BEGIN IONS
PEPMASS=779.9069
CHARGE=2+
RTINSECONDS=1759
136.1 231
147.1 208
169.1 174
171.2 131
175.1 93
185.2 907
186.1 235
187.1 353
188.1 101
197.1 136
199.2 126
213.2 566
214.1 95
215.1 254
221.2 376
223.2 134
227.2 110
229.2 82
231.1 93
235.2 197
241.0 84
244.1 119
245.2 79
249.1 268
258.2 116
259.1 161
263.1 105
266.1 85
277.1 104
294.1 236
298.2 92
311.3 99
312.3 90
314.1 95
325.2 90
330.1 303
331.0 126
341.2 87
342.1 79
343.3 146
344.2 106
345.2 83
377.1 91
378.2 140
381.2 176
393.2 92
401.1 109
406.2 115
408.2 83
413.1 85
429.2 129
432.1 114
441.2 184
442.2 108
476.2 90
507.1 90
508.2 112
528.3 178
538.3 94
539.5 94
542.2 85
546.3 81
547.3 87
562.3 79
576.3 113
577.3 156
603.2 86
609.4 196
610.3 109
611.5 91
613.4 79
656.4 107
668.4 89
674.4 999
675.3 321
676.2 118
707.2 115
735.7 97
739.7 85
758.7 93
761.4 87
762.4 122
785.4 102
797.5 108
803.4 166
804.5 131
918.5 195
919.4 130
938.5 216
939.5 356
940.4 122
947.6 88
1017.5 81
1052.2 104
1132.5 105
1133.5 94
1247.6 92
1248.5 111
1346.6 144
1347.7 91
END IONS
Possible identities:
1) IVVDDVDEPPVFSK, 98%
Formula: C71H111N15O24
Error: +4.2 ppm
Bonds covered: 10 of 13
Taxon: Mus musculus
Residues whose order the peaks leave open: I1-V2, P10-V11, F12-S13
Assignments: 674.4 y6, 185.2 a2, 213.2 b2, 675.3 y6 isotope, 294.1 b3-H2O, 147.1 y1, 918.5 y8, 381.2 y3, 803.4 y7, 577.3 y5, 1346.6 y12, 919.4 y8 isotope, 656.4 y6-H2O, 1132.5 y10, 785.4 y7-H2O, 1133.5 y10 isotope, 1247.6 y11, 1347.7 y12 isotope, 312.3 b3, 542.2 b5, 1017.5 y9, 613.4 a6

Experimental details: Material from Mus musculus was analysed. Sample conditions: material: pancreatic cancer cells; genotype: wild type (parental); extract: cell surface biotinylation enrichment. Digestion of the proteins employed trypsin. Recorded with HCD fragmentation (instrument: Orbitrap Fusion Lumos). Fragment m/z values are accurate only to about 0.5.